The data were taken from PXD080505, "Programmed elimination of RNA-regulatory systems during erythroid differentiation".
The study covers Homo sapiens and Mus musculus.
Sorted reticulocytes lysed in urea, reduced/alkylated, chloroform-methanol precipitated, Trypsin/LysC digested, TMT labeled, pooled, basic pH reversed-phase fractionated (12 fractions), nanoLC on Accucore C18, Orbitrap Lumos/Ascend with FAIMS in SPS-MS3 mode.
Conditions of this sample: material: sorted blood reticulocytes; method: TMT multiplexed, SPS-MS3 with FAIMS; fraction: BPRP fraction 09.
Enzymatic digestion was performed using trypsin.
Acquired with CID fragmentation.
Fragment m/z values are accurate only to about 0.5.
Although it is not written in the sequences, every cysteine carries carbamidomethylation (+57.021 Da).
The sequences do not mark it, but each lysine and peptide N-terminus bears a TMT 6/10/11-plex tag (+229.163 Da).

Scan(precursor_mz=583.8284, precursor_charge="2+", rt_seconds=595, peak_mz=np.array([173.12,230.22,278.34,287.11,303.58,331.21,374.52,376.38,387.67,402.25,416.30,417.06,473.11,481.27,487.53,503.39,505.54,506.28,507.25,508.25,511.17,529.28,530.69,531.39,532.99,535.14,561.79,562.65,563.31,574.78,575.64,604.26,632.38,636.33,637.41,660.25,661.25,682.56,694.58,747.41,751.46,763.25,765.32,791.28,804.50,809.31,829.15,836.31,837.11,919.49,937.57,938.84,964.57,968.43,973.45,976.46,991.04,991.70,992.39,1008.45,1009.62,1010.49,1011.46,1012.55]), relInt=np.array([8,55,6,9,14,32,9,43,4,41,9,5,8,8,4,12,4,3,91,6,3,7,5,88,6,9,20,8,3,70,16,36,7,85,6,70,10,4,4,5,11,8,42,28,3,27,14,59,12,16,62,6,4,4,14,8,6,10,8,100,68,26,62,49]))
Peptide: GYGEVTRR
Probability: 85%
Not ruled out: none found
Elemental formula: C47[13C]4H84N15[15N]O15 | Precursor mass error: +1.4 ppm | Share of listed intensity explained: 36% | Backbone bonds with an ion: 5 of 7 | Protein: Mitochondrial import inner membrane translocase subunit Tim21 (TIMM21, Q9BVV7) | Protein's organism: Homo sapiens | Observed mass: 1165.642 Da | Residues the ladder does not order: Y2-G3, V5-T6
Assignments: 331.21 y2; 531.39 y4; 660.25 y5; 287.11 b1; 507.25 b3; 636.33 b4; 836.31 b6; 992.39 b7; 964.57 a7; 574.78 prec-H2O++; 508.25 b3 M+1; 637.41 b4 M+1; 661.25 y5 M+1